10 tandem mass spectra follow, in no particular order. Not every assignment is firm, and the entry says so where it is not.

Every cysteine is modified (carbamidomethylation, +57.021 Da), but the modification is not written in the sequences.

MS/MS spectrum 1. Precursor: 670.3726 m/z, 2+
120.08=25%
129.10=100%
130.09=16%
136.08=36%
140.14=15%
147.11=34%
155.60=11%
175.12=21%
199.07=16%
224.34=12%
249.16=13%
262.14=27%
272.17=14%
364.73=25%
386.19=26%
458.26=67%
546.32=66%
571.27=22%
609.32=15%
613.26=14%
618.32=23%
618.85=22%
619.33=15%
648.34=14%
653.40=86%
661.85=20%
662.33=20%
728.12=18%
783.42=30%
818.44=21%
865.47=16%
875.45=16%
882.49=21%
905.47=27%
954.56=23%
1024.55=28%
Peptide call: TFHGAGLVVPVDK (0.95)
Monoisotopic mass: 1338.7296 Da | Share of listed intensity explained: 49% | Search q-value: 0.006 | Protein's organism: Homo sapiens
Labelled peaks: 147.11 is y1, 262.14 is y2, 458.26 is y4, 954.56 is y10, 546.32 is y11 2+, 386.19 is b3, 571.27 is b6, 783.42 is b8, 882.49 is b9, 129.10 is y1-H2O, 130.09 is y1-NH3, 661.85 is p-NH3 2+, 120.08 is immonium F

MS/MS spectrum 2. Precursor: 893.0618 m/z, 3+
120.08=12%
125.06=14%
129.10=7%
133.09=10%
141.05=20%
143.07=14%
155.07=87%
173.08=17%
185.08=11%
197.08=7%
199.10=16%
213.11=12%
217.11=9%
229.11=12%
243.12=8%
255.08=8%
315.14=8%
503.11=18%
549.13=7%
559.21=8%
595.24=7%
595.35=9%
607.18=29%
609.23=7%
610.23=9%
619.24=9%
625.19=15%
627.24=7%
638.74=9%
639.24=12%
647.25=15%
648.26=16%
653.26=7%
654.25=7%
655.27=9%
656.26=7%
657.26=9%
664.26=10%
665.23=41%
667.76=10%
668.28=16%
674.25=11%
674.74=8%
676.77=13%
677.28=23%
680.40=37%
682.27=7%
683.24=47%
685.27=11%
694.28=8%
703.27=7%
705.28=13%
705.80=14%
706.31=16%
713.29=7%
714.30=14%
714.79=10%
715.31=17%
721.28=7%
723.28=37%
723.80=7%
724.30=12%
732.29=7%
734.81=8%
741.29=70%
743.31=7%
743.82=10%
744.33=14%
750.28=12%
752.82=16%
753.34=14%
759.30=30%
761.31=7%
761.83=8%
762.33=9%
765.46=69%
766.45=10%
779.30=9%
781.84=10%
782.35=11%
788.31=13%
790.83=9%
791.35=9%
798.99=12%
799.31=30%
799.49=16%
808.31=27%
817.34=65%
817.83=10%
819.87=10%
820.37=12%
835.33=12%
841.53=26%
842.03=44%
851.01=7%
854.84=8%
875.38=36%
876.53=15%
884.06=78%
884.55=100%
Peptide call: unassigned

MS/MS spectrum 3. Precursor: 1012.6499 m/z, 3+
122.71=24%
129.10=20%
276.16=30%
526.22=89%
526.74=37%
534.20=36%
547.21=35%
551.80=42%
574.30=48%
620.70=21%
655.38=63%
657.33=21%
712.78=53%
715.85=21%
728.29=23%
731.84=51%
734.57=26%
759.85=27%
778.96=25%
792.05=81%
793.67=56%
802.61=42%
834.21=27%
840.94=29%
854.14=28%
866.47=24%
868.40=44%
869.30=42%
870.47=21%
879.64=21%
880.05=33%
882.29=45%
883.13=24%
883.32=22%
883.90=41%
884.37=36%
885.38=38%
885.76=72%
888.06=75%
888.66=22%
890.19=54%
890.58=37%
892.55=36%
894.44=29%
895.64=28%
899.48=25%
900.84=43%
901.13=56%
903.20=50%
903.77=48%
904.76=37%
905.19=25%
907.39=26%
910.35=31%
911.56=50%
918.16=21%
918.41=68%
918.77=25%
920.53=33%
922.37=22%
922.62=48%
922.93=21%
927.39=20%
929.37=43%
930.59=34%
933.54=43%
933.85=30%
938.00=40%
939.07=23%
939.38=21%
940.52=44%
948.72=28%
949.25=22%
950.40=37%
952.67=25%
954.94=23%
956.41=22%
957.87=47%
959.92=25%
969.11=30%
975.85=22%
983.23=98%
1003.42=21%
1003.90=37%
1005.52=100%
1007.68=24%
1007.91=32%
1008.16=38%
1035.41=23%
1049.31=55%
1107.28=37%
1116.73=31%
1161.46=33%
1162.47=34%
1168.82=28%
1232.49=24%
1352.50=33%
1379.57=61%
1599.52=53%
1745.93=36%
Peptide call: not identified

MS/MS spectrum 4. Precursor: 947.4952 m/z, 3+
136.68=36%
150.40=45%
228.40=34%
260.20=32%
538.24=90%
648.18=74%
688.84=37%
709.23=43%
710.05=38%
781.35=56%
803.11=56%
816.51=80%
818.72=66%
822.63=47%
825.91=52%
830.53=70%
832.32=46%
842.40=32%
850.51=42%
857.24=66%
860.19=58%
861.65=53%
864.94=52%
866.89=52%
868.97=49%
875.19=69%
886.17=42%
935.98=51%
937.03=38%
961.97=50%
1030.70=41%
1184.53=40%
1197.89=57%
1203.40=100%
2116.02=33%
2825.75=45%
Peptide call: unidentified

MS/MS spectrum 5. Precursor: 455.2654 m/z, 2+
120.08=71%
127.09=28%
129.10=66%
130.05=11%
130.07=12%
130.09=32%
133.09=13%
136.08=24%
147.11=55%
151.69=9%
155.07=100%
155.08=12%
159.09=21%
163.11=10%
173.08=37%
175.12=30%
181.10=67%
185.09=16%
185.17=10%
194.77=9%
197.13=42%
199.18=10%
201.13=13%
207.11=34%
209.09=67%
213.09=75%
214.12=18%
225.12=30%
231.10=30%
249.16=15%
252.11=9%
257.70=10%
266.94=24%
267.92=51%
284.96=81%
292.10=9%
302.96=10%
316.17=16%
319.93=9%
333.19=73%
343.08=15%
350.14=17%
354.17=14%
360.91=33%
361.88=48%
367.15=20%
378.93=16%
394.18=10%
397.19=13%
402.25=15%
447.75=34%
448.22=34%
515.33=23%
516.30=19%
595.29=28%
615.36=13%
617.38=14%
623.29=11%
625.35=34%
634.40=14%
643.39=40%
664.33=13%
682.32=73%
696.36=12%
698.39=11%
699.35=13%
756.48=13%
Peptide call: unidentified

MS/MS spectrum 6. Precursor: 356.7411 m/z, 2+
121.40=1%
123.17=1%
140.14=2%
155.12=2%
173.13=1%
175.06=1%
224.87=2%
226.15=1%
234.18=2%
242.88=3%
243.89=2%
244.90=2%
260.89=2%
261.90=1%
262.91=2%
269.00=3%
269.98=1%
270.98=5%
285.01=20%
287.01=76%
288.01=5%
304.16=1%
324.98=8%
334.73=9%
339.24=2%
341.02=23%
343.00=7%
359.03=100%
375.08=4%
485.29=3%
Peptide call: no peptide assigned

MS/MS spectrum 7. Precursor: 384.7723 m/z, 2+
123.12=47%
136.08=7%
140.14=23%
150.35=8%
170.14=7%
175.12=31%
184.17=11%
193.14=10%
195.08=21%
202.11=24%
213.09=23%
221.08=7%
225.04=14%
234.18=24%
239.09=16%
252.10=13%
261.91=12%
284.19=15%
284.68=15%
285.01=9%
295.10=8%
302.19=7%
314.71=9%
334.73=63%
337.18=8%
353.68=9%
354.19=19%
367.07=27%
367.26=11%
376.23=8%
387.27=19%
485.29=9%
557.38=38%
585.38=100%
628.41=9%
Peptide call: unassigned

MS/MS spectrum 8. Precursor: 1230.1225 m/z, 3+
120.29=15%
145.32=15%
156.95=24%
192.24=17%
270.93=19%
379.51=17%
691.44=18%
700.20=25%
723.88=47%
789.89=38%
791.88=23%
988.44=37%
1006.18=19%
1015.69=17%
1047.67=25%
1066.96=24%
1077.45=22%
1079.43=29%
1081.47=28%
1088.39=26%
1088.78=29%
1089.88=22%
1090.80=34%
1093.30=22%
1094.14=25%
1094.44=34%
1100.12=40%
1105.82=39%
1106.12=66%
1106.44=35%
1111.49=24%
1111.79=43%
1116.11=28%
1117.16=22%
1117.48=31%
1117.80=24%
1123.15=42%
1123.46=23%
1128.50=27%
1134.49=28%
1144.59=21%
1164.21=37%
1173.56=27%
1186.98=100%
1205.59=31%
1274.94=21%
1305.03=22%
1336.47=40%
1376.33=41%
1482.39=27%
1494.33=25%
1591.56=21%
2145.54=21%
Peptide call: none found

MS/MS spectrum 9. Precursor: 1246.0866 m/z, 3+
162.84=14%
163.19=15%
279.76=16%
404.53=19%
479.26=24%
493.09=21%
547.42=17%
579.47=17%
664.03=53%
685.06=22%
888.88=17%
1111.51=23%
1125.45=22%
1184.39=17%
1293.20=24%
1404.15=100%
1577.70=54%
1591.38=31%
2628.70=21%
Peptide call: no reliable match

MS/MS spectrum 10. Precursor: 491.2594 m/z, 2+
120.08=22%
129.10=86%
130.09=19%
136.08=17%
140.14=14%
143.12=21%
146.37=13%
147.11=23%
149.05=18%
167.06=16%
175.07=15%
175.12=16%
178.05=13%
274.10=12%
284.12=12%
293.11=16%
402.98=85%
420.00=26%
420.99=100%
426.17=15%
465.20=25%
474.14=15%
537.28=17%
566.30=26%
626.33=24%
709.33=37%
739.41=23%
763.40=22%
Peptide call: unknown

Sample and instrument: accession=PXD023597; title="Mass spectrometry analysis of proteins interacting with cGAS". Origin (species): Homo sapiens. The study looks for proteins that associate with the DNA sensor cGAS. HEK293A cells expressing SFB-tagged cGAS or an empty vector, infected with HSV-1 or mock-infected, were used for S-protein pull-down followed by mass spectrometry. PCBP2 was then followed up as a negative regulator of cGAS activity. Conditions of this sample: strain: HEK293A; material: cell lysate immunoprecipitate; extract: S-protein agarose pull-down, SDS-PAGE gel slices, trypsin digest. Digestion: trypsin. Tandem mass spectra were obtained on LTQ Orbitrap Elite by means of HCD fragmentation.